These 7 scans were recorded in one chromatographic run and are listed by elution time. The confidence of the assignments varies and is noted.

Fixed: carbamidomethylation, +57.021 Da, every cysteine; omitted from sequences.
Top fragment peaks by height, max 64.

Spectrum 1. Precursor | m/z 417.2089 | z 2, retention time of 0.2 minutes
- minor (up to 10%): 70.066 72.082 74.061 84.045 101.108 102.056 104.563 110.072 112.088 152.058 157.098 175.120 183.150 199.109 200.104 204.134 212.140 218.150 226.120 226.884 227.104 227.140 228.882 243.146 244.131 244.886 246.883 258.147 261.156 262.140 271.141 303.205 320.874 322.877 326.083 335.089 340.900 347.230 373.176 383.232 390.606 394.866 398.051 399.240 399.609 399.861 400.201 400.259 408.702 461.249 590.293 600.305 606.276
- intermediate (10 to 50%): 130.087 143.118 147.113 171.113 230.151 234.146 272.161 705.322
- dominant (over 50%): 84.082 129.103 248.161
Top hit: KDETNAR, 90%
Error: -0.8 ppm
Bonds covered: 4 of 6
Peaks accounted for: 175.120: y1 | 461.249: y4 | 590.293: y5 | 705.322: y6 | 244.131: b2 | 373.176: b3 | 226.120: b2-H2O | 227.104: b2-NH3 | 101.108: a1 | 408.702: precursor-NH3++ | 74.061: immonium T | 84.045: immonium E-H2O | 84.082: immonium K-NH3 | 102.056: immonium E | 112.088: immonium R-NH3

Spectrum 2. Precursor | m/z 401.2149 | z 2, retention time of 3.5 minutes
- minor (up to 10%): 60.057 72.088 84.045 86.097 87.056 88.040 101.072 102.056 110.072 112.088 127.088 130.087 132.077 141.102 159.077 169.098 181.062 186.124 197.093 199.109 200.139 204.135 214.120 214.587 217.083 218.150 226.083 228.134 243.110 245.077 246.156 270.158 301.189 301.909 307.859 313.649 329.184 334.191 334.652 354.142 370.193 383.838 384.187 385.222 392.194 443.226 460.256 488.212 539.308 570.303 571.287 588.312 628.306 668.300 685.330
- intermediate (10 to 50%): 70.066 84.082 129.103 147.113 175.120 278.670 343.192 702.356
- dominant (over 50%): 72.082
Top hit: VNQNQAK, 98%
Error: +1.5 ppm
Bonds covered: 5 of 6
Peaks accounted for: 147.113: y1 | 218.150: y2 | 460.256: y4 | 588.312: y5 | 702.356: y6 | 214.120: b2 | 129.103: y1-H2O | 130.087: y1-NH3 | 200.139: y2-H2O | 329.184: y3-NH3 | 443.226: y4-NH3 | 571.287: y5-NH3 | 685.330: y6-NH3 | 197.093: b2-NH3 | 186.124: a2 | 243.110: internal NQ | 72.082: immonium V | 84.045: immonium Q-NH3 | 84.082: immonium K-NH3 | 87.056: immonium N | 101.072: immonium Q

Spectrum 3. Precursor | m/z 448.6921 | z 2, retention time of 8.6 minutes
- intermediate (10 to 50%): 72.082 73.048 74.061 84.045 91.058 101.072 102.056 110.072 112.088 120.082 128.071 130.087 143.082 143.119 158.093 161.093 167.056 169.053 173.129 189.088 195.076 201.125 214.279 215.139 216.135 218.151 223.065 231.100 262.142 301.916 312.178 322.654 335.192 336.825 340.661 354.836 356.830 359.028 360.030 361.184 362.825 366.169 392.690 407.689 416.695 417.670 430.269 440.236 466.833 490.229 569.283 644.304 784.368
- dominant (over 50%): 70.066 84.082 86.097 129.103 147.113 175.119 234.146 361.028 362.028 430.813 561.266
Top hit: TSM[Oxidation]AEGER, 99%
Error: -1.0 ppm
Bonds covered: 5 of 7
Peaks accounted for: 175.119: y1 | 361.184: y3 | 490.229: y4 | 561.266: y5 | 189.088: b2 | 158.093: y1-NH3 | 644.304: y6-CH4SO | 74.061: a1 | 161.093: a2 | 416.695: precursor-CH4SO++ | 84.045: immonium E-H2O | 102.056: immonium E | 112.088: immonium R-NH3

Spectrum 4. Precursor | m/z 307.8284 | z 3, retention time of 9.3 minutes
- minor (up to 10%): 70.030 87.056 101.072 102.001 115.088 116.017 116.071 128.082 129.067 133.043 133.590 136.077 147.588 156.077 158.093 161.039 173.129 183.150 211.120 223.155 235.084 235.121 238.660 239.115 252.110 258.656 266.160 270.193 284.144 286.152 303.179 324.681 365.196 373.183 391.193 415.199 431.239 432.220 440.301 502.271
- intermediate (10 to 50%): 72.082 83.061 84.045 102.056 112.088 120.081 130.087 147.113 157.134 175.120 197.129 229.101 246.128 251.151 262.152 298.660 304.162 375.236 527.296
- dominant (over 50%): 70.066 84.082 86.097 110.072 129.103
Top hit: CINHLHK, 80%; alternatively anything else, 20%
Peaks accounted for: 147.113: y1 | 324.681: y5++ | 129.103: y1-H2O | 130.087: y1-NH3 | 266.160: y2-H2O | 133.043: a1 | 246.128: a2 | 365.196: internal INH | 84.082: immonium K-NH3 | 86.097: immonium L/I | 87.056: immonium N | 110.072: immonium H

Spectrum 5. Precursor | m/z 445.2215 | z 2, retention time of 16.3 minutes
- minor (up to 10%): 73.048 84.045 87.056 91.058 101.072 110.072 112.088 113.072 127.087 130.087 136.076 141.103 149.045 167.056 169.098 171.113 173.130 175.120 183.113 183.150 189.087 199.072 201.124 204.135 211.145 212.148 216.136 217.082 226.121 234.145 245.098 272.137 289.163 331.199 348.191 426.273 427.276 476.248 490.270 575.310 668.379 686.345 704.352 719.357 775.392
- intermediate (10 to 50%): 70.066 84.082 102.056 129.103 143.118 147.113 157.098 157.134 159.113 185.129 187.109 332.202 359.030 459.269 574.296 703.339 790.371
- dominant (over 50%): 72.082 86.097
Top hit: VSEDGINR, 99%
Error: -1.9 ppm
Bonds covered: 6 of 7
Peaks accounted for: 175.120: y1 | 289.163: y2 | 459.269: y4 | 574.296: y5 | 703.339: y6 | 790.371: y7 | 187.109: b2 | 272.137: y2-NH3 | 169.098: b2-H2O | 159.113: a2 | 143.118: internal GI-CO | 171.113: internal GI | 189.087: internal SE-CO | 199.072: internal SE-H2O | 217.082: internal SE | 72.082: immonium V | 84.045: immonium E-H2O | 86.097: immonium L/I | 87.056: immonium N | 102.056: immonium E | 112.088: immonium R-NH3

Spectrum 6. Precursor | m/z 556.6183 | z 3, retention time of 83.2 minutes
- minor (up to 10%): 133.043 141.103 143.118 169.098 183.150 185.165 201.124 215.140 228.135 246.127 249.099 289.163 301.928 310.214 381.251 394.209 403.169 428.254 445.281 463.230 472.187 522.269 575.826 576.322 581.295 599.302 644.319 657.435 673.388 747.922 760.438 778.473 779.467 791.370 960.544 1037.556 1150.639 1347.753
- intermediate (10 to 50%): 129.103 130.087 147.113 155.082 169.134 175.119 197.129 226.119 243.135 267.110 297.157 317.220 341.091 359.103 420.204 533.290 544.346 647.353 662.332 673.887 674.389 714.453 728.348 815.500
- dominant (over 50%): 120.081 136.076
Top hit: ESCLEAYTGIVQGLK, 90%
Error: +5.7 ppm
Bonds covered: 7 of 14
Peaks accounted for: 147.113: y1 | 317.220: y3 | 445.281: y4 | 544.346: y5 | 657.435: y6 | 714.453: y7 | 815.500: y8 | 129.103: y1-H2O | 130.087: y1-NH3 | 428.254: y4-NH3 | 359.103: b3-H2O | 472.187: b4-H2O | 403.169: internal CLE | 133.043: immonium C(cam) | 136.076: immonium Y
Probably co-isolated: EHPVLALPGAPAQFPVLEEHRPLQK/5 at m/z 555.51, with 267.110: b2 | 463.230: b4 | 647.353: b6 | 760.438: b7 | 778.473: y6

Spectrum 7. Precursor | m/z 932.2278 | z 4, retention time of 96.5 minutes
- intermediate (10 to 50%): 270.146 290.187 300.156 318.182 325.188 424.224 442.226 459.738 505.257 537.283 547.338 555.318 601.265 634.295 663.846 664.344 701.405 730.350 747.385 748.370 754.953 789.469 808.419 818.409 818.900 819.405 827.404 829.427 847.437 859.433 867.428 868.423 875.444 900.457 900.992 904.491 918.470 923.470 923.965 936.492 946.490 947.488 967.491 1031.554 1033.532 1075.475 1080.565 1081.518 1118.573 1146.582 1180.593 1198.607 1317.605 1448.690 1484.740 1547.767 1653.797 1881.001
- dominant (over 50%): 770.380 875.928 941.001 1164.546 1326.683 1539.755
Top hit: YQQQTVVAIDLAGDETIPGSSLLPGHVQAYQEAVK, 90%
Error: -3.4 ppm
Bonds covered: 10 of 34
Peaks accounted for: 808.419: y7 | 936.492: y8 | 1326.683: y12 | 663.846: y12++ | 1881.001: y18 | 941.001: y18++ | 1198.607: y23++ | 748.370: b6 | 847.437: b7 | 918.470: b8 | 1031.554: b9 | 1146.582: b10 | 459.738: y8-H2O++ | 730.350: b6-H2O | 829.427: b7-H2O | 900.457: b8-H2O | 1484.740: b14-H2O | 300.156: internal AID | 555.318: internal PGSSLL | 664.344: y12++ iso1

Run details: The sample derives from Homo sapiens. Sample details: time: 7 h; method: label-free. Peptides were produced with trypsin as the protease. Fragmentation used: HCD.